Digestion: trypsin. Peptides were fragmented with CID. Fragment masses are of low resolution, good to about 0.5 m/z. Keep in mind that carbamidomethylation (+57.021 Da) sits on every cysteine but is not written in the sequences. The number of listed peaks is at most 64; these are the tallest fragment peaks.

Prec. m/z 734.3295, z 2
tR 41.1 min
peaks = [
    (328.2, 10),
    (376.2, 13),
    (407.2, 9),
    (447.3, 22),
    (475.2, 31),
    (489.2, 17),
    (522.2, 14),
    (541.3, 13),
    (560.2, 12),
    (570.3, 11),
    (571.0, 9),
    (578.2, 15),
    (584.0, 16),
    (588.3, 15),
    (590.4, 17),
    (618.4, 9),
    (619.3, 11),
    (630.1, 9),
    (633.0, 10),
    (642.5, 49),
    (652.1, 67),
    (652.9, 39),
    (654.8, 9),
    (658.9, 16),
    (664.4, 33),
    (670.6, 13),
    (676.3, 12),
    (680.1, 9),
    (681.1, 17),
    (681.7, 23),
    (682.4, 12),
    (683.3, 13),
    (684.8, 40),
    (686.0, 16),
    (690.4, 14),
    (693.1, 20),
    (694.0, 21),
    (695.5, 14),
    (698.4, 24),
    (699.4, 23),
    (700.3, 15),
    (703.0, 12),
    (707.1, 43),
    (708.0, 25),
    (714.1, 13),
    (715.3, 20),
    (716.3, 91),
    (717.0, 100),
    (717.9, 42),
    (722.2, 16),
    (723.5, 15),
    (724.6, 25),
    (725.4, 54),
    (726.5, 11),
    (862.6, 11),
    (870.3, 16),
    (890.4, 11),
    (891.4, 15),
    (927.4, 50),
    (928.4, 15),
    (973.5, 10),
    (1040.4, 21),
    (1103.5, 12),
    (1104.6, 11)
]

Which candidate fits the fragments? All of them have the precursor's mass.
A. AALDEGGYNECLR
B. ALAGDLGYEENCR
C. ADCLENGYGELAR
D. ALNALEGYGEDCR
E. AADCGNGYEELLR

B fits best. Tally of matched b and y ions: 2 for A, 9 for B, 3 for C, 2 for D and 3 for E.

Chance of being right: 99%
Explained peaks: b6 = 541.3; y4 = 578.2; y11²⁺ = 642.5; y5 = 707.1; y5+i = 708.0; precursor-H2O²⁺ = 725.4; y6 = 870.3; b9 = 890.4; y7 = 927.4; y7+i = 928.4; y8 = 1040.4